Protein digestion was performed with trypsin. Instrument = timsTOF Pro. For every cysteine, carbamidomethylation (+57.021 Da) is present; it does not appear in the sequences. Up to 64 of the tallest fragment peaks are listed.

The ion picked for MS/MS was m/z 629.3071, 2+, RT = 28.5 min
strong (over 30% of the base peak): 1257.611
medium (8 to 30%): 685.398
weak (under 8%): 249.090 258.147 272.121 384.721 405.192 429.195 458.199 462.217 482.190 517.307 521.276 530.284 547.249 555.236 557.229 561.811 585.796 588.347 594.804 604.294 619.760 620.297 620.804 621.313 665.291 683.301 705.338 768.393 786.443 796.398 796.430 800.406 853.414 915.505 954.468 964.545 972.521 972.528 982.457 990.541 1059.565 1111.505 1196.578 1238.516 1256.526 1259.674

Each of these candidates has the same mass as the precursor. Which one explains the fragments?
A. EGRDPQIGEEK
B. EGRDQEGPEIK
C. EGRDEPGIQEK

The answer is A. Matches among the b and y ions: 9 for A, 3 for B and 5 for C.

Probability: 99%
Labelled peaks: y3 = 405.192 | y4 = 462.217 | y7 = 800.406 | b4 = 458.199 | b6 = 683.301 | b7 = 796.398 | b8 = 853.414 | b9 = 982.457 | b10 = 1111.505 | y2-H2O = 258.147 | b6-H2O = 665.291 | b10-H2O++ = 547.249 | a7 = 768.393 | a9 = 954.468 | parent-H2O++ = 620.297 | parent-NH3++ = 620.804 | parent = 1257.611